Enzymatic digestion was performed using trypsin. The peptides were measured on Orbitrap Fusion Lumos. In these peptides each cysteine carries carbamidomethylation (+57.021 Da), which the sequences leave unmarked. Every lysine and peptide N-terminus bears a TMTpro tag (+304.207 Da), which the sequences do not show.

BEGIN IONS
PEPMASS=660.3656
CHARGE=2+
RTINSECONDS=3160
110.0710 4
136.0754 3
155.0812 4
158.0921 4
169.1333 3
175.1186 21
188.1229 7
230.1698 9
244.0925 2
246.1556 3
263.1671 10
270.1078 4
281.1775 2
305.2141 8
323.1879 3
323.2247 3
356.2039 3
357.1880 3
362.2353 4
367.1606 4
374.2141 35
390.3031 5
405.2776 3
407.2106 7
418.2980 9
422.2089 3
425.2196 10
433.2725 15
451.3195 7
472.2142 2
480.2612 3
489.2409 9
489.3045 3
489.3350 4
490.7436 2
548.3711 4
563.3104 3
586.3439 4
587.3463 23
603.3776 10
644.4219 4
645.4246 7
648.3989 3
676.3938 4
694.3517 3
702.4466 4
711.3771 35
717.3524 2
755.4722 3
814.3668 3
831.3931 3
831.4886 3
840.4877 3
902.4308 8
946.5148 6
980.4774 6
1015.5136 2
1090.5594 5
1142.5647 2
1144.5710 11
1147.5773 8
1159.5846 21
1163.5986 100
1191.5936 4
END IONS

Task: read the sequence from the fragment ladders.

The neutral mass of the precursor (m/z 660.3656, 2+) is 1318.717 Da.

y ions read from the C-terminal end; the starting point is water plus a proton (19.018):
y1 175.1186: +156.1008 = R
y2 246.1556: +71.0370 = A
y3 374.2141: +128.0585 = Q
y4 489.2409: +115.0268 = D
y6 717.3524: +228.1115 = possibly D + L/I, or E + V, or M + P (order not shown)
y7 831.3931: +114.0407 = N
y8 902.4308: +71.0377 = A
Step from the final y ion to the whole peptide (MH+): 417.29 = L/I with the terminal +304.21

b ladder as read from the N-terminus, with a proton (1.007) as the base:
b1 418.2980: +417.2907 = L/I with the terminal +304.21
b2 489.3350: +71.0370 = A
b3 603.3776: +114.0426 = N
b4 702.4466: +99.0690 = V
b5 831.4886: +129.0420 = E
b6 946.5148: +115.0262 = D
From the last b ion to the whole peptide (MH+ - H2O): 355.20 = unidentified residues

Match = LANVEDQAR, mass (calc.) = 1318.717 Da. Telling L from I takes more than these masses.

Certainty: 99%
Peak labels: 175.1186 = y1, 246.1556 = y2, 374.2141 = y3, 489.2409 = y4, 717.3524 = y6, 831.3931 = y7, 902.4308 = y8, 418.2980 = b1, 489.3350 = b2, 603.3776 = b3, 702.4466 = b4, 831.4886 = b5, 946.5148 = b6, 158.0921 = y1-NH3, 356.2039 = y3-H2O, 357.1880 = y3-NH3, 472.2142 = y4-NH3, 814.3668 = y7-NH3, 390.3031 = a1, 305.2141 = intact tag